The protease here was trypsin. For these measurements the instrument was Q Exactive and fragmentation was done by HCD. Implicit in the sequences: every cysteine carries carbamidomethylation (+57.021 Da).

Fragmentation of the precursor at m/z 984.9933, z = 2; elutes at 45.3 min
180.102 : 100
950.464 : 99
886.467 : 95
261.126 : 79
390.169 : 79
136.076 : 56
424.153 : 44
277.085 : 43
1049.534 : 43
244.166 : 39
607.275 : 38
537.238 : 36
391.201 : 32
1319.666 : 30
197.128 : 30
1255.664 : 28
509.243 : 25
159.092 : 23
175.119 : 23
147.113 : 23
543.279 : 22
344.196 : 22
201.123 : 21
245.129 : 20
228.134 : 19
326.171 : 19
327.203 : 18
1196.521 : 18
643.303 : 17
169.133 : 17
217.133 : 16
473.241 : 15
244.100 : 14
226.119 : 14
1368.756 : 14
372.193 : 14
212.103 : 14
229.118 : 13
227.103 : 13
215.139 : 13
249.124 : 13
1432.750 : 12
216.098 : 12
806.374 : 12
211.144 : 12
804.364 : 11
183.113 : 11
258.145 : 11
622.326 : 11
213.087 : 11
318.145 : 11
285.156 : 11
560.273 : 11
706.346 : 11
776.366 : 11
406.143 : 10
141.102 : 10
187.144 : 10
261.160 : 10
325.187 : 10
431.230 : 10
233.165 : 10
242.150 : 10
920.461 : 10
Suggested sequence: LM(ox)EFLGNVVPFVSEM(ox)PK [almost certain]
Formula: C90H141N19O26S2
Precursor error: -0.8 ppm
Bonds covered: 11 of 16
Residues whose order the peaks leave open: L1-M2, G6-V8, P10-F11, S13-E14
Fragment assignments:
147.113 y1
197.128 b2-CH4SO
244.166 y2
261.126 b2
285.156 LGN internal
326.171 b3-CH4SO
327.203 y3-CH4SO
344.196 VPF internal
390.169 b3
391.201 y3
406.143 M(ox)EF-H2O internal
424.153 M(ox)EF internal
431.230 PFVS internal
473.241 b4-CH4SO
509.243 a4
537.238 b4
543.279 y5-CH4SO
560.273 PFVSE internal
607.275 y5
706.346 y6
804.364 b7-NH3
886.467 y8-CH4SO
920.461 b8
950.464 y8
1049.534 y9
1255.664 y12-CH4SO
1319.666 y12
1368.756 y13-CH4SO
1432.750 y13